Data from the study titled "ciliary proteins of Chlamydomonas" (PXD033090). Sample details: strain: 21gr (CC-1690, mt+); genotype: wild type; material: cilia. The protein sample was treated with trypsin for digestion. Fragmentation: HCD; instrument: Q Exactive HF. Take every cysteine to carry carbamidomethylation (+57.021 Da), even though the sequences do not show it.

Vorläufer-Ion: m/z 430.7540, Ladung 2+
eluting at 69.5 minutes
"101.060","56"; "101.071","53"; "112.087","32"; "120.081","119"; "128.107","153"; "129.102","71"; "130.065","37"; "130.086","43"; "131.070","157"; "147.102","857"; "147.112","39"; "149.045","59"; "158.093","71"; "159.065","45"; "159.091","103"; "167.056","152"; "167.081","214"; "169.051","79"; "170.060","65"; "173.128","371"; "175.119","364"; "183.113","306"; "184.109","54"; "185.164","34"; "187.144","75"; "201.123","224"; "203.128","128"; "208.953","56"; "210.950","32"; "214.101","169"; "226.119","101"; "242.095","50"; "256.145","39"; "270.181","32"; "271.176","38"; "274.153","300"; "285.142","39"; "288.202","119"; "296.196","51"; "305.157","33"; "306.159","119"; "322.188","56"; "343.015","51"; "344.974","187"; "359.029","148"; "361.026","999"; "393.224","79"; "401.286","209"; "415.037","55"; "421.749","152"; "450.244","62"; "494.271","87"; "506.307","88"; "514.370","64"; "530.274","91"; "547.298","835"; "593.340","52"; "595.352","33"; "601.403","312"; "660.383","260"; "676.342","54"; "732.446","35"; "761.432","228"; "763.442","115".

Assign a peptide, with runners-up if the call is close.
VTLPQFR
Confidence: very high, 99%
Lower-ranked matches: -

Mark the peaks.
547.298 (y4+) | 173.128 (a2+) | 175.119 (y1+) | 183.113 (b2-H2O+) | 274.153 (y4++) | 660.383 (y5+) | 761.432 (y6+) | 201.123 (b2+) | 421.749 (precursor-H2O++) | 120.081 (imm. F) | 530.274 (y4-NH3+) | 158.093 (y1-NH3+) | 450.244 (y3+) | 322.188 (y2+) | 101.071 (imm. Q) | 296.196 (b3-H2O+) | 305.157 (y2-NH3+) | 112.087 (imm. R-NH3)

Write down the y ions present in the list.
y1, y2, y3, y4, y5 and y6.

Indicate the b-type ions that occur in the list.
b2.

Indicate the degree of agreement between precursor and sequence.
We calculate m/z 430.7531, so the error is +2.2 ppm.